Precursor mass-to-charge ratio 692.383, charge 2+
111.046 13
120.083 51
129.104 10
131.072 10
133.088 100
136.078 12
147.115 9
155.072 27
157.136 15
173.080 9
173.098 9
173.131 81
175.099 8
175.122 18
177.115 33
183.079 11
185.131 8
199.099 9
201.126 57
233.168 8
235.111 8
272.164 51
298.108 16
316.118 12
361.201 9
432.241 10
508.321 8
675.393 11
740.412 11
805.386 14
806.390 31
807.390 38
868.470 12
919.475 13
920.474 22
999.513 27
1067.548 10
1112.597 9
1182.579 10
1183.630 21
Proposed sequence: TVAIMQTMYVVK (99%)
Modifications: none
Monoisotopic mass: 1382.7302 Da
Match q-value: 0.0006
Species: Carnobacterium maltaromaticum
Cleavage: one end was not made by the enzyme
Order not shown by the fragments: T1-V2, T7-M8, Y9-V11
Peak assignments:
  173.131 a2
  201.126 b2
  272.164 b3
  999.513 y8
  1183.630 y10
  868.470 y7
  136.078 Imm-Y
  740.412 y6
  129.104 y1-H2O
  1112.597 y9
  147.115 y1
  508.321 y4

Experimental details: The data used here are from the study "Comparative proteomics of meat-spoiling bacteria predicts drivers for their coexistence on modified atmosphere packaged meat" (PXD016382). Experimental condition: material: bacterial cells; medium: meat simulation medium; time: exponential growth phase. Enzyme used for proteolysis: trypsin. Acquired on Q Exactive HF-X with HCD.